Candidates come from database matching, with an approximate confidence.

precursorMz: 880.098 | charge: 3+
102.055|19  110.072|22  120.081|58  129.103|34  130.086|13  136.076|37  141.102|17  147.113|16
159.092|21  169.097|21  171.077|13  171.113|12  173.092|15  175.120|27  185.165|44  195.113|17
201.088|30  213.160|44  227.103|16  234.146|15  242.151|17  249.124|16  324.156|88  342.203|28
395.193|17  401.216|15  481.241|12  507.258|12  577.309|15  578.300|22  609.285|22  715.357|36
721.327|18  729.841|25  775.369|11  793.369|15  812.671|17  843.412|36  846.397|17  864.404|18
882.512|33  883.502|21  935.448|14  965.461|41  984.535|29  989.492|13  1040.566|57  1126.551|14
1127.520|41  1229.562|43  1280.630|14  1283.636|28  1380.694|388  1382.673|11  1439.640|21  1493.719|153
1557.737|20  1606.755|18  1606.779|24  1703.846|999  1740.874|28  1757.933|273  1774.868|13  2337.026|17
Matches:
1. AEFTSSGLAAPPEPPSDLGVHATC(cam)VK, probability 0.90
PTMs: carbamidomethylation on C24; Molecular formula: C115H180N30O39S; Explained intensity: 64%; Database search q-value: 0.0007; Protein match: Uncharacterized protein (Tb03.28C22.650, Q57WB8); Order not fixed by the main ion series: A1-E2, F3-L8, P12-E13, P15-D17, L18-V20, T23-V25
Peak annotations: 147.113 = y(1), 507.258 = y(4), 578.300 = y(5), 715.357 = y(6), 984.535 = y(9), 1283.636 = y(12), 1380.694 = y(13), 1606.779 = y(15), 1703.846 = y(16), 1774.868 = y(17), 201.088 = b(2), 793.369 = b(8), 864.404 = b(9), 935.448 = b(10), 129.103 = y(1)-H2O, 130.086 = y(1)-NH3, 843.412 = y(16)-H2O^2, 775.369 = b(8)-H2O, 846.397 = b(9)-H2O, 173.092 = a(2), 141.102 = int. AP-CO, 169.097 = int. AP, 171.113 = int. GL, 195.113 = int. PP, 227.103 = int. PE, 242.151 = int. GLA, 249.124 = int. FT, 324.156 = int. PPE, 395.193 = int. APPE, 102.055 = E immonium, 110.072 = H immonium, 120.081 = F immonium

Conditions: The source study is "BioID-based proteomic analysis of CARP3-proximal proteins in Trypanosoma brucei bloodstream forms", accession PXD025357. The sample originates from Trypanosoma brucei. The sample: material: cells; time: bloodstream form. Digestion was done with trypsin. Measurements were performed with Q Exactive as the instrument. Multiply charged fragments may be listed at their singly charged m/z, since the data were charge-deconvoluted.